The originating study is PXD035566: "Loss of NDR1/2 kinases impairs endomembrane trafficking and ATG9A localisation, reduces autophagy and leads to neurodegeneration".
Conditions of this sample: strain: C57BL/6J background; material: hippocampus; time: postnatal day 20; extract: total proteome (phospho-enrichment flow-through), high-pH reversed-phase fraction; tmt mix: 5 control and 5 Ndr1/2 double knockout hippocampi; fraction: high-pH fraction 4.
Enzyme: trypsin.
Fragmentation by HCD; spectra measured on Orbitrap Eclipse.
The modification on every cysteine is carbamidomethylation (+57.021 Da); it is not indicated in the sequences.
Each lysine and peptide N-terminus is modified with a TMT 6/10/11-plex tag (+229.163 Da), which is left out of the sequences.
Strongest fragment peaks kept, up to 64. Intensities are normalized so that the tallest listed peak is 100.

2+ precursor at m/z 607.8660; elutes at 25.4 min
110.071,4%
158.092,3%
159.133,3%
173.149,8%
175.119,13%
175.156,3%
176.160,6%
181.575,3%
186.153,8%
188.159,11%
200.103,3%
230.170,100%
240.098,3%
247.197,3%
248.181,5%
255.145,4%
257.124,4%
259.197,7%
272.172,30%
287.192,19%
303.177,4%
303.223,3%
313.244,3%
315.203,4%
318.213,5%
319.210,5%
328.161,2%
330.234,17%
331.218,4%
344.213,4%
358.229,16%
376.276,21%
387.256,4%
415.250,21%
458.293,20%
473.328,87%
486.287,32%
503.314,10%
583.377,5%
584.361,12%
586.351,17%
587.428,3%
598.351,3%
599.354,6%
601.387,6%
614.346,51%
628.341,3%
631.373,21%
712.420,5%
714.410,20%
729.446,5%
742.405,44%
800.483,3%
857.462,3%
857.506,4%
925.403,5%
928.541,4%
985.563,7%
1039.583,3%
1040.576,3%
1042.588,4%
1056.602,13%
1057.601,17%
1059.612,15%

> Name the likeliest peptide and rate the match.
- GAGAQQPK (almost certain)

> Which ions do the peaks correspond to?
whole tag at 230.170, y2 at 473.328, b5 at 614.346, b6 at 742.405, b4 at 486.287, y1 at 376.276, b3 at 415.250, a6 at 714.410, a4 at 458.293, b1 at 287.192, a2 at 330.234, a5 at 586.351, b2 at 358.229, y3-17 at 584.361, a1 at 259.197, y3 at 601.387, precursor-17^2+ at 599.354, y4-17 at 712.420, y3-18 at 583.377, y4 at 729.446, int(QQ) at 257.124, y6 at 857.506, y7 at 928.541, a3 at 387.256, int(AQ) at 200.103, y5 at 800.483, int(AQQ) at 328.161

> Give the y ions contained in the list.
y1, y2, y3, y4, y5, y6 and y7.